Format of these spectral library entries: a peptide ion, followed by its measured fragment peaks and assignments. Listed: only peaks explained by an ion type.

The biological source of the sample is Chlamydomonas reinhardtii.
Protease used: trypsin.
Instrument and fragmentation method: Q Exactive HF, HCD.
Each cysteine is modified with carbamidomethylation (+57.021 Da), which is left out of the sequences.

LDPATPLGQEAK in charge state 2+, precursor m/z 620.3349
add_peak(129.102, 11) [y1-H2O]
add_peak(147.113, 14) [y1]
add_peak(201.124, 12) [a2]
add_peak(218.150, 13) [y2]
add_peak(229.119, 11) [b2]
add_peak(252.133, 8) [internal PAT-H2O]
add_peak(270.145, 45) [internal PAT]
add_peak(284.125, 8) [internal DPA]
add_peak(371.707, 10) [y7++]
add_peak(413.227, 23) [y8-H2O++]
add_peak(497.273, 21) [y10-H2O++]
add_peak(525.267, 8) [internal PLGQE]
add_peak(532.275, 15) [y5]
add_peak(645.358, 9) [y6]
add_peak(742.409, 100) [y7]
add_peak(843.455, 29) [y8]
add_peak(914.494, 16) [y9]
add_peak(1011.542, 13) [y10]
ID confidence: 99%